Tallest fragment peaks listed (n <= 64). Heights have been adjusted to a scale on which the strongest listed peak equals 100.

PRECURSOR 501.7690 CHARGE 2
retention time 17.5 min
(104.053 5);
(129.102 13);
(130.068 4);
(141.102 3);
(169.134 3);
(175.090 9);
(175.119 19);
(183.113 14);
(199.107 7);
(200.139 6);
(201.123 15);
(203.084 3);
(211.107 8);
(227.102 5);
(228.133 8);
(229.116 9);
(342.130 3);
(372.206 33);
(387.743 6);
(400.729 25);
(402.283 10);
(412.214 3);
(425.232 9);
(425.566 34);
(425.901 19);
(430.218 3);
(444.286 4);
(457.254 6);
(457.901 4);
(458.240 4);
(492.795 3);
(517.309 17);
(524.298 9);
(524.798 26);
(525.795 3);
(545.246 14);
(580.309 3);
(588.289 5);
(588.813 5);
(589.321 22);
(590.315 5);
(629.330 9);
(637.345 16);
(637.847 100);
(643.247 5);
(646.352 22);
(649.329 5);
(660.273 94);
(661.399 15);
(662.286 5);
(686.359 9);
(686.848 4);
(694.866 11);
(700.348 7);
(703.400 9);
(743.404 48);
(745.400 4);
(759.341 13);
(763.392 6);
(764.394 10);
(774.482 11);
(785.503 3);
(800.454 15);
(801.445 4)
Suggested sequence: MAPSQVLEK
Chance of being right: 90%
Could also be: none
Modifications: none
Monoisotopic mass: 1001.5216 Da
Error: +1.9 ppm
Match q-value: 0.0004
Protein's organism: Akkermansia muciniphila
Neutral mass: 1001.523 Da
Peak annotations: 372.21 (y3-NH3), 400.73 (y7++), 800.45 (y7), 129.10 (y1-H2O), 175.09 (a2), 686.36 (y6-NH3), 703.40 (y6), 104.05 (immonium M), 203.08 (b2)
Likely also present: RSWDDVPEDVKR/3 at m/z 501.25, with 175.12 (y1), 402.28 (y3), 430.22 (b3), 517.31 (y4), 545.25 (b4), 646.35 (y5), 660.27 (b5), 743.40 (y6), 759.34 (b6)

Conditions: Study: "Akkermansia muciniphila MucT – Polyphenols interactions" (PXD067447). Biological source: Akkermansia muciniphila ATCC BAA-835. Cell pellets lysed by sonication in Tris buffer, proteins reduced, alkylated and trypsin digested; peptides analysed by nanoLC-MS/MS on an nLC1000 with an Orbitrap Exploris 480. The sample: strain: MucT (ATCC BAA-835); material: cells; medium: basal medium; treatment: vehicle control; time: 12 h. Protease: trypsin. The measurements used Orbitrap Exploris 480 as the mass spectrometer and HCD for fragmentation.